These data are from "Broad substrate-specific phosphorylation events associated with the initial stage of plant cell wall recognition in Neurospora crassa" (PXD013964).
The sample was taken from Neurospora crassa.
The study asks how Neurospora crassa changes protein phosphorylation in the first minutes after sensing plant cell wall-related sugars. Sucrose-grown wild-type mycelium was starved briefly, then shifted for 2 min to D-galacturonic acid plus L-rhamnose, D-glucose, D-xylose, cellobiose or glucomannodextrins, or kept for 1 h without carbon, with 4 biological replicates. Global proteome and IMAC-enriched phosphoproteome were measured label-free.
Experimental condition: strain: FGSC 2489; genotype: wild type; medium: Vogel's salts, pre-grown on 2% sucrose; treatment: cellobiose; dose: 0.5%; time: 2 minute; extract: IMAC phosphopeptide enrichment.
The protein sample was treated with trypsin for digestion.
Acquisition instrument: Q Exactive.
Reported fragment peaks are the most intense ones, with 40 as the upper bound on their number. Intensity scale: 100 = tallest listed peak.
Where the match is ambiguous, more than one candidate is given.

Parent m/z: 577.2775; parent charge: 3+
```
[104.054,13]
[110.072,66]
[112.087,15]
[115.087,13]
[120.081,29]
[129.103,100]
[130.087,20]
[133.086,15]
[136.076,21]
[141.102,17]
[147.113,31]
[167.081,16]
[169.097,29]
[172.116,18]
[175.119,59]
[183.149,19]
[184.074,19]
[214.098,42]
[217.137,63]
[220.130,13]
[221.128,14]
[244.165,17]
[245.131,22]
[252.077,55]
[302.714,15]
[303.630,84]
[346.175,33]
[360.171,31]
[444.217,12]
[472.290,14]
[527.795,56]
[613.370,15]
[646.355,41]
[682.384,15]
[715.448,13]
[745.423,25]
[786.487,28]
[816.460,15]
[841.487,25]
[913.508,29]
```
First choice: RRS[Phospho]GS[Phospho]LPAVSSPLSR
Estimated confidence: confident, 99%
Intensity explained: 29%
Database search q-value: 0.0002
Protein's organism: Neurospora crassa
Residues the ladder does not order: R1-L6, P12-S14
Assigned peaks:
112.087  imm(R-NH3)
175.119  y1
220.130  b4-H3PO4++
303.630  b5-H3PO4++
360.171  b6-H3PO4++
444.217  b8-H3PO4++
472.290  y4
646.355  y6
745.423  y7
816.460  y8
913.508  y9